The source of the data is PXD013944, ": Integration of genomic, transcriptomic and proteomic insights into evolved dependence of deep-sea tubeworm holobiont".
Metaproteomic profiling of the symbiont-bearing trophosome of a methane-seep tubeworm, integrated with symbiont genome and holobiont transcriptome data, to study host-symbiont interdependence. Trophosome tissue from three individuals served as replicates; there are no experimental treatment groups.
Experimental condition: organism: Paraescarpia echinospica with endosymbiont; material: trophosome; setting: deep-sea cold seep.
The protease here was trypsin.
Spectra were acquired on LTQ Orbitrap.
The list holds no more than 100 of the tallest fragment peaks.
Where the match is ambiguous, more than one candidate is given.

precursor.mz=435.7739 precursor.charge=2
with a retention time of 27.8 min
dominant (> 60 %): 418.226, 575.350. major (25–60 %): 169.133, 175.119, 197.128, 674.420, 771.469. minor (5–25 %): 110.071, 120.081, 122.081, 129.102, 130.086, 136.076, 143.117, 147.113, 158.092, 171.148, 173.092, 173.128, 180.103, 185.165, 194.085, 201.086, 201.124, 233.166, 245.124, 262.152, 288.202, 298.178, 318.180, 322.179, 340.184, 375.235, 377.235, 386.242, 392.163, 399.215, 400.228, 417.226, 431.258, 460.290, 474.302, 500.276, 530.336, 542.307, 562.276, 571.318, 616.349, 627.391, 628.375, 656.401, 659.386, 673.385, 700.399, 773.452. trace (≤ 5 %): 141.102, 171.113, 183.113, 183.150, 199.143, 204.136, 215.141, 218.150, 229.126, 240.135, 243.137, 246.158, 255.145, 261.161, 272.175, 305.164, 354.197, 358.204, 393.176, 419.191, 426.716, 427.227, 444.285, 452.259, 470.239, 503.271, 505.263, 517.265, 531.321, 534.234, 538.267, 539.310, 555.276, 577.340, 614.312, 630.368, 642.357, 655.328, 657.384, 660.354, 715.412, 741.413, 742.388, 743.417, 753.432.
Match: VPVTVLSR 0.99
Calculated monoisotopic mass: 869.5335 Da
Mass error: -0.2 ppm
Matched intensity: 39%
Cleavages seen: 7 of 7
Measured neutral mass: 869.533 Da
Residues whose order the peaks leave open: none
Fragment annotation: 175.119: y1, 262.152: y2, 375.235: y3, 474.302: y4, 575.350: y5, 674.420: y6, 771.469: y7, 386.242: y7^2, 197.128: b2, 158.092: y1-NH3, 245.124: y2-NH3, 358.204: y3-NH3, 656.401: y6-H2O, 377.235: y7-H2O^2, 169.133: a2, 298.178: PVT internal